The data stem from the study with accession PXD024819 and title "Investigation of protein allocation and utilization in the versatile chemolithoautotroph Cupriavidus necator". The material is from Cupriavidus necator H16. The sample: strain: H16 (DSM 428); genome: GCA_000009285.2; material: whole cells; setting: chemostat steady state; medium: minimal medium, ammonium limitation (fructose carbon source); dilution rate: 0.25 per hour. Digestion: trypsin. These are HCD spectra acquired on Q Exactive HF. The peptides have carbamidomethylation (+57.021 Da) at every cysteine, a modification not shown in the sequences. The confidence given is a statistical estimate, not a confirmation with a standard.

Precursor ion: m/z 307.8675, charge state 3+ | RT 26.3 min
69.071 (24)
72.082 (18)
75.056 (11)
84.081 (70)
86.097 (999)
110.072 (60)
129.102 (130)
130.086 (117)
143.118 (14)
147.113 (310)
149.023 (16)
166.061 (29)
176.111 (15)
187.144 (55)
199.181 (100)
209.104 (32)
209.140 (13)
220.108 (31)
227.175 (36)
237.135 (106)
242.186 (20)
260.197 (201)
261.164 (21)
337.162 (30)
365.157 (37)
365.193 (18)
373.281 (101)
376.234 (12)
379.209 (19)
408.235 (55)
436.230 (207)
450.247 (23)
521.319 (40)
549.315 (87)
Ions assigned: 147.113 is y1 +K; 260.197 is y2 +I; 373.281 is y3 +I; 187.144 is y3(2+); 237.135 is b2 +VH; 379.209 is b4 +AA; 436.230 is b5 +G; 549.315 is b6 +L; 129.102 is y1-H2O; 130.086 is y1-NH3; 242.186 is y2-H2O; 209.140 is a2; 408.235 is a5; 521.319 is a6; 199.181 is internal-LI-CO; 209.104 is internal-HA; 227.175 is internal-LI; 337.162 is internal-HAAG; 72.082 is imm(V); 84.081 is imm(K-NH3); 86.097 is imm(L/I); 110.072 is imm(H)
Candidate sequences: {"VHAAGLIIK": "near certain, 99%"}
PTMs: none
Chemical formula: C43H76N12O10
Theoretical neutral mass: 920.5807 Da
Cleavages seen: 6 of 8
Source protein: Carbamoyl phosphate synthase small chain (carA, Q0K8X8)
Residues: 78-86
Taxon: Cupriavidus necator
Residues the ladder does not order: V1-H2